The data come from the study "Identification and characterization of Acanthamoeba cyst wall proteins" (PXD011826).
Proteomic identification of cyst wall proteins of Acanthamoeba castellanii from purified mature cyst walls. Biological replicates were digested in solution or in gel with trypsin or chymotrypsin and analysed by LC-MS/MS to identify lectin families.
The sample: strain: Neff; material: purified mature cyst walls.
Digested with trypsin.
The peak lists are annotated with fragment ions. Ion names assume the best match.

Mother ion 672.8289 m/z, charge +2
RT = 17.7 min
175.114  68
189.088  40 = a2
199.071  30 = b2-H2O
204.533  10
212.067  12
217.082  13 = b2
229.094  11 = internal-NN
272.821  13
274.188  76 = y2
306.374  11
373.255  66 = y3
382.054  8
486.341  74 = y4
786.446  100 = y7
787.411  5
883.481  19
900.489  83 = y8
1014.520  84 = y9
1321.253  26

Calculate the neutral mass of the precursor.
A neutral mass of 1343.643 Da follows from (m/z − 1.00728) × 2.

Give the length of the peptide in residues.
Its length is 12 residues.

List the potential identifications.
1) DTNNNNGEIVVR - 0.99

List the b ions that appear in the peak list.
b2.

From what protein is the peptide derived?
Right handed beta helix domain-containing protein (ACA1_220210, L8GQU4), residues 57 to 68.

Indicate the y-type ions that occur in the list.
y2, y3, y4, y7, y8 and y9.

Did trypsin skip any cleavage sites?
None were missed.